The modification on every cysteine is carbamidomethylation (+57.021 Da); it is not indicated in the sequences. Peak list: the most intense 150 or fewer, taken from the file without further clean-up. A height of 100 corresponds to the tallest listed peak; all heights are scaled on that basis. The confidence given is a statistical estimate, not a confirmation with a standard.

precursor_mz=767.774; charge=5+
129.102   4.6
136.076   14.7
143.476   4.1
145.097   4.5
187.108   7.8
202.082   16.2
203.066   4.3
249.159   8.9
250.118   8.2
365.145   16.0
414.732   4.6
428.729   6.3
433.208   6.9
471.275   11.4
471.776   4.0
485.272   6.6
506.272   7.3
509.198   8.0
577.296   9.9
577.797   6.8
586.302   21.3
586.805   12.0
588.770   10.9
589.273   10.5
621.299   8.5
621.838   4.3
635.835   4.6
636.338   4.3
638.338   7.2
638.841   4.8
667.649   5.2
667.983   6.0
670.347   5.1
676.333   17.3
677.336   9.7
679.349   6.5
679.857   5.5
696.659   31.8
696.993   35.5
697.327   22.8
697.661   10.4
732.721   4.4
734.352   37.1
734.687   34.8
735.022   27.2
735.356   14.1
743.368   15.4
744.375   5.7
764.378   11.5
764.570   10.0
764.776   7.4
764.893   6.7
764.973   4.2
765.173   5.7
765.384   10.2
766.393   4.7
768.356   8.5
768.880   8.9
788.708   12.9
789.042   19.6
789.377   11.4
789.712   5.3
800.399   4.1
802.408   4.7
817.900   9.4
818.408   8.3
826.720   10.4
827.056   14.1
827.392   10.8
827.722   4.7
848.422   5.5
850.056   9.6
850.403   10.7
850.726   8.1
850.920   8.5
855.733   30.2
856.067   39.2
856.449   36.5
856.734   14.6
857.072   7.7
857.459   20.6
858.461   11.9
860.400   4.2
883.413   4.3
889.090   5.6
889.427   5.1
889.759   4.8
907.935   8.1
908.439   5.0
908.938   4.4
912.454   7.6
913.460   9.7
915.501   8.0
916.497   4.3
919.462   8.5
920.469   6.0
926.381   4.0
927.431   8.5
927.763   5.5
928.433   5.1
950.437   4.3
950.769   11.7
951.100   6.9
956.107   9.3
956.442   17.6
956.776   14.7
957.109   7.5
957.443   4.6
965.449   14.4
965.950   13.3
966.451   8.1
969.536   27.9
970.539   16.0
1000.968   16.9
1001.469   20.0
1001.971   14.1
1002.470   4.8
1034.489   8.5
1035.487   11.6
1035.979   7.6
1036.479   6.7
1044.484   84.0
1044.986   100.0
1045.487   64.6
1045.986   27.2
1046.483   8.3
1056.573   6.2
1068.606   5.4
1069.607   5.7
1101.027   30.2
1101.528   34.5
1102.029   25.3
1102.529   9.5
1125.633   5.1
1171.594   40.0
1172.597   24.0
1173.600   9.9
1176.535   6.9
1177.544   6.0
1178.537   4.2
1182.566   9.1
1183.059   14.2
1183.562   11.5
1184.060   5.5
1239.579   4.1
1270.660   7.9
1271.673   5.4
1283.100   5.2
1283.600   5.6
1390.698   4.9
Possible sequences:
1. ATDLRADLLSDVSNYISADDTAHDLKDANIDW[Dioxidation]LR, fairly confident
PTMs: dioxidation on W32
Formula: C163H256N46O61
Backbone bonds with an ion: 21 of 33
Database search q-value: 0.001
From protein: Condensin complex subunit dpy-26 (dpy-26, G5EGE9)
Protein positions: 230-263
Taxon: Caenorhabditis elegans
Precursor neutral mass: 3833.834 Da
Residues whose order the peaks leave open: A1-D7, D20-A22, L25-K26, N29-I30, W32-R34
Peak identities:
imm Y: 136.08
a2: 145.10
VS internal: 187.11
SN internal: 202.08
SD internal: 203.07
SNY internal: 365.15
b8^2+: 428.73
b9^2+: 485.27
y3: 506.27
b11-H2O^2+: 577.30
b11-H2O^2+ M+1: 577.80
b11^2+: 586.30
b11^2+ M+1: 586.81
y4: 621.30
b12^2+: 635.84
b12^2+ M+1: 636.34
y10^2+: 638.34
y10^2+ M+1: 638.84
y17^3+: 667.65
y17^3+ M+1: 667.98
b13-H2O^2+: 670.35
b13^2+: 679.35
b13^2+ M+1: 679.86
y18^3+: 696.66
y18^3+ M+1: 696.99
y18^3+ M+2: 697.33
y18^3+ M+3: 697.66
y19^3+: 734.35
y19^3+ M+1: 734.69
y19^3+ M+2: 735.02
y19^3+ M+3: 735.36
b7: 743.37
b7 M+1: 744.38
y12^2+: 764.38
y20^3+: 788.71
y20^3+ M+1: 789.04
y20^3+ M+2: 789.38
y20^3+ M+3: 789.71
b15^2+: 817.90
b15^2+ M+1: 818.41
y21^3+: 826.72
y21^3+ M+1: 827.06
y21^3+ M+2: 827.39
y21^3+ M+3: 827.72
y6: 848.42
y22^3+: 855.73
y22^3+ M+1: 856.07
b8: 856.45
b8 M+1: 857.46
b8 M+2: 858.46
y15^2+: 907.94
y15^2+ M+1: 908.44
y15^2+ M+2: 908.94
y7: 919.46
y7 M+1: 920.47
y25^3+: 956.11
y25^3+ M+1: 956.44
y25^3+ M+2: 956.78
y25^3+ M+3: 957.11
y16^2+: 965.45
y16^2+ M+1: 965.95
y16^2+ M+2: 966.45
b9: 969.54
b9 M+1: 970.54
y17^2+: 1000.97
y17^2+ M+1: 1001.47
y17^2+ M+2: 1001.97
y17^2+ M+3: 1002.47
y8: 1034.49
y18-H2O^2+: 1035.49
y18^2+: 1044.48
y18^2+ M+1: 1044.99
y18^2+ M+2: 1045.49
y18^2+ M+3: 1045.99
b10: 1056.57
y19^2+: 1101.03
y19^2+ M+1: 1101.53
y19^2+ M+2: 1102.03
y19^2+ M+3: 1102.53
b11: 1171.59
b11 M+1: 1172.60
b11 M+2: 1173.60
y20^2+: 1182.57
y20^2+ M+1: 1183.06
y20^2+ M+2: 1183.56
y20^2+ M+3: 1184.06
y21^2+: 1239.58
b12: 1270.66
b12 M+1: 1271.67
y22^2+: 1283.10
y22^2+ M+1: 1283.60
y11: 1390.70

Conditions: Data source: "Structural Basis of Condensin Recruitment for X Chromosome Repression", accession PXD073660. The sample originates from Caenorhabditis elegans. Recorded for this sample: treatment: BS3 cross-linking; dose: 0.5 mM BS3; extract: in-gel trypsin digest of cross-linked bands. Digestion of the proteins employed trypsin. Measurements were performed with Orbitrap Ascend as the instrument.